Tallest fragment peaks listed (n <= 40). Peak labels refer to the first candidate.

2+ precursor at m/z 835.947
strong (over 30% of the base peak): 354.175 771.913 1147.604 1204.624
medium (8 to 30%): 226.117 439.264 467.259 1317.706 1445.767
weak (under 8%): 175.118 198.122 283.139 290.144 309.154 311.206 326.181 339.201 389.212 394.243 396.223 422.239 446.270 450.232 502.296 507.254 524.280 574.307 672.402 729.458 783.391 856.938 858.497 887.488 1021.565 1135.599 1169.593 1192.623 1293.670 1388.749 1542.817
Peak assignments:
175.118 y1
198.122 a2
226.117 b2
283.139 b3
290.144 y2
326.181 a4
339.201 int PGAI
354.175 b4
389.212 y3
396.223 int PGAIG
439.264 a5
467.259 b5
502.296 y4
524.280 b6
574.307 y10(2+)
672.402 y6
771.913 y15(2+)
887.488 y8
1147.604 y10
1169.593 b12
1204.624 y11
1317.706 y12
1388.749 y13
1445.767 y14
1542.817 y15
ID: [+57.0215]-APGAIGPYSQAVLVDR, 0.70
Neutral mass: 1669.879 Da

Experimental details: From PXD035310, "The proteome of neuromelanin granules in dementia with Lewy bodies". This one is from Homo sapiens. Protease used: trypsin. Run on Orbitrap Fusion Lumos, fragmented with HCD.